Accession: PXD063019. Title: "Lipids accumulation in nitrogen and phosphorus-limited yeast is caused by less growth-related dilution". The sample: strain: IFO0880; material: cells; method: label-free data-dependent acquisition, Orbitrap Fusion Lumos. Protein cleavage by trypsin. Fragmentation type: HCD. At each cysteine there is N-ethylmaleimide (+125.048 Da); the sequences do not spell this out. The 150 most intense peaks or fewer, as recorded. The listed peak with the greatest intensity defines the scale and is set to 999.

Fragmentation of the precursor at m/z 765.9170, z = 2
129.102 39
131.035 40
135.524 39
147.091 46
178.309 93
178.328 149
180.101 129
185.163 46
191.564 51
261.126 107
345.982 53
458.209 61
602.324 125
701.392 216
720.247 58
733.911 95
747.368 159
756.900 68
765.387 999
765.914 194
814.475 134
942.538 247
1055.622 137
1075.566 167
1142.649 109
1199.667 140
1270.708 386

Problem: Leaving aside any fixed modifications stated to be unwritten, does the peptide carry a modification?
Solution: Yes, specifically oxidation on M2.

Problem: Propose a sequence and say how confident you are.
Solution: LM(+15.99)AGSIQIVNDVVR 0.99

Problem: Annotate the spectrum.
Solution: 261.126 b2, 458.209 b5-H2O, 602.324 y5, 701.392 y6, 765.914 p²⁺, 814.475 y7, 942.538 y8, 1055.622 y9, 1142.649 y10, 1199.667 y11, 1270.708 y12